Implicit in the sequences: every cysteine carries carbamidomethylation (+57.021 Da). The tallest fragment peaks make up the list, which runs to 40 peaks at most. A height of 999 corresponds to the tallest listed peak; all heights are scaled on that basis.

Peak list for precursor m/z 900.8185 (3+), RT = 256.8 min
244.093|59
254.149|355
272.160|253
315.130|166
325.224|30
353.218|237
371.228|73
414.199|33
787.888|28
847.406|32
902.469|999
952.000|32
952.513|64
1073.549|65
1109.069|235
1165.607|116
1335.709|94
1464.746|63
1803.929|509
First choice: VATVIADQVPELEMQDVFEKLVAR
Conf.: 0.90
Precursor mass error: +4.9 ppm; Intensity explained: 96%; Backbone bonds with an ion: 8 of 23; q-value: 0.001; Protein: Nitrogen regulatory protein (ptsN, P33670); Residues: 29-52; Species: Pseudomonas putida; Precursor neutral mass: 2699.434 Da; Order not shown by the fragments: V1-T3, D7-Q8, P10-L12, M14-R24
Interpreted peaks: 902.469: y15^2, 1803.929: y15, 254.149: b3-H2O, 272.160: b3, 353.218: b4-H2O, 1109.069: y19^2, 315.130: internal ADQ, 1165.607: y20^2, 1335.709: y11, 371.228: b4, 1073.549: y18^2, 1464.746: y12, 244.093: internal DQ, 414.199: internal ADQV, 952.000: y16^2

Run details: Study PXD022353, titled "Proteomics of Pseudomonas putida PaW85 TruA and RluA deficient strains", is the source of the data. Sampled organism(s): Pseudomonas putida KT2440. Experimental condition: strain: PaW85 (KT2440 isogenic); material: whole cells; genotype: rluA deletion; medium: M9 glucose + casamino acids; time: mid-log phase. Proteolysis was carried out with trypsin. Spectra from LTQ Orbitrap XL.